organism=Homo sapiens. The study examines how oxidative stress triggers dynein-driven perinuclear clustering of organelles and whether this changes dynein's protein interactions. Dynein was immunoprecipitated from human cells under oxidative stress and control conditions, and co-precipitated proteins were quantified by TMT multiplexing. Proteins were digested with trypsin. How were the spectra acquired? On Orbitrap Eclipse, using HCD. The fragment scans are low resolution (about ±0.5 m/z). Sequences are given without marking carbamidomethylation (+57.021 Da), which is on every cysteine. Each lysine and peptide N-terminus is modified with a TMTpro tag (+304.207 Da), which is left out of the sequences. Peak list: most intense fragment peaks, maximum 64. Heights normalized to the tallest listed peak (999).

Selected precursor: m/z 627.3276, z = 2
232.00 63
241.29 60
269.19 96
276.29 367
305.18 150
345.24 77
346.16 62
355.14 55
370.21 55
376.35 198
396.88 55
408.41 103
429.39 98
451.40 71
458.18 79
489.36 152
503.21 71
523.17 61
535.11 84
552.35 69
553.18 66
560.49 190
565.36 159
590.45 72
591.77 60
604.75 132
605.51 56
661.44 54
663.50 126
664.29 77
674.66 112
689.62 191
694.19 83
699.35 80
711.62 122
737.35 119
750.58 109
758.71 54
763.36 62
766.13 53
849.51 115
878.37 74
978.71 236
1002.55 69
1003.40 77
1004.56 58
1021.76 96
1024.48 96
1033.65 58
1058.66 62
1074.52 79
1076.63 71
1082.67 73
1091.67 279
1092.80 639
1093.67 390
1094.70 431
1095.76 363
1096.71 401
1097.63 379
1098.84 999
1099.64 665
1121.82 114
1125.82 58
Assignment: AIAECETR
ID confidence: 0.90
Modifications: only the fixed ones
Elemental formula: C45[13C]7H89N13[15N]2O18S
Calculated mass: 1252.6406 Da
Precursor error: +0.0 ppm
Order not fixed by the main ion series: T7-R8
Fragment ions: {"y2": 276.29, "b1": 376.35, "b2": 489.36, "b3": 560.49, "y4": 565.36, "b4": 689.62, "b5": 849.51, "b6": 978.71}